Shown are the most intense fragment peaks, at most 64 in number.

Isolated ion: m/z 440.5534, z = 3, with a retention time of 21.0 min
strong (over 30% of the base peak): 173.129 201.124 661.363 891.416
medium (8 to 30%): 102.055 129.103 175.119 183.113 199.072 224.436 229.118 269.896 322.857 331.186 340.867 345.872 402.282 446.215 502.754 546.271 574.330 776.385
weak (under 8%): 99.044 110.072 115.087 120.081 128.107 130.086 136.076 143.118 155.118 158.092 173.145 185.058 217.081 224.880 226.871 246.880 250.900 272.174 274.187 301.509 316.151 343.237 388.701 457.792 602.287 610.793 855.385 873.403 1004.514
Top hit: VESIDDSGDKVR (prob. 0.99)
Mods: none; Chemical formula: C53H90N16O23; Calculated mass: 1318.6365 Da; Matched intensity: 57%; Backbone bonds with an ion: 10 of 11; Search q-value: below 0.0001; Neutral mass: 1318.638 Da
Peaks accounted for:
m/z 102.06: imm E
m/z 158.09: y1-NH3
m/z 175.12: y1
m/z 199.07: internal ES-H2O
m/z 201.12: a2
m/z 217.08: internal ES
m/z 229.12: b2
m/z 274.19: y2
m/z 316.15: b3
m/z 331.19: y6^2
m/z 388.70: y7^2
m/z 402.28: y3
m/z 446.22: y8^2
m/z 502.75: y9^2
m/z 546.27: y10^2
m/z 574.33: y5
m/z 602.29: y11-NH3^2
m/z 610.79: y11^2
m/z 661.36: y6
m/z 776.39: y7
m/z 873.40: y8-H2O
m/z 891.42: y8
m/z 1004.51: y9

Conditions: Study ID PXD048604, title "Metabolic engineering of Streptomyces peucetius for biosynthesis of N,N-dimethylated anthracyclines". Sample origin: Streptomyces peucetius subsp. caesius. Protein cleavage by trypsin. Instrument = Q Exactive HF; fragmentation = HCD.